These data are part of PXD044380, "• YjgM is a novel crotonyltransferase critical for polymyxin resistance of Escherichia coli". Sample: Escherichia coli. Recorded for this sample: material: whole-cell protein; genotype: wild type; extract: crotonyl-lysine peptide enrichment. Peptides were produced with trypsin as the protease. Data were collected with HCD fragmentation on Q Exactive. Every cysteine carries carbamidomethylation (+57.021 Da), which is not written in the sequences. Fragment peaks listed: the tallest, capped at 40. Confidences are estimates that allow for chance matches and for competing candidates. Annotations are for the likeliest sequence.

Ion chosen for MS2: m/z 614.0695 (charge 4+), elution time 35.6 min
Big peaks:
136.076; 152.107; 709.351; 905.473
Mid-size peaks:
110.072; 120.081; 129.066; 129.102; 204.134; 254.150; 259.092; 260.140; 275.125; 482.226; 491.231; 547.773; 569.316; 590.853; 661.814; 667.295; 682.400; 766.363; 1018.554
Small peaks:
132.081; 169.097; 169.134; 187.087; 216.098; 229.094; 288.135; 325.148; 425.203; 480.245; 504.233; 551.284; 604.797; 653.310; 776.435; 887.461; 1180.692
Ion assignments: 204.134 [y2 +GK] | 480.245 [y4 +FE] | 551.284 [y5 +A] | 709.351 [y7 +GT] | 905.473 [y8 +K[Crotonyl]] | 1018.554 [y9 +I] | 275.125 [b2 +HH] | 504.233 [b4 +QT] | 667.295 [b5 +Y] | 766.363 [b6 +V] | 491.231 [b8++ +TN] | 547.773 [b9++ +L] | 604.797 [b10++ +N] | 661.814 [b11++ +N] | 129.102 [y1-H2O] | 887.461 [y8-H2O] | 325.148 [b5-H2O++] | 425.203 [b7-H2O++] | 482.226 [b8-H2O++] | 216.098 [int TN] | 229.094 [int NN] | 254.150 [int K[Crotonyl]G] | 110.072 [imm H] | 120.081 [imm F] | 136.076 [imm Y]
Sequences that fit:
- HHQTYVTNLNNLIK[Crotonyl]GTAFEGK | 99%
Formula: C110H169N31O33
Monoisotopic mass: 2452.2499 Da
Precursor error: -0.4 ppm
Explained intensity: 57%
Backbone bonds with an ion: 14 of 20
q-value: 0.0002
Protein's organism: Escherichia coli
Order taken from the database: Q3-T4, T7-N8, G15-T16, F18-E19, G20-K21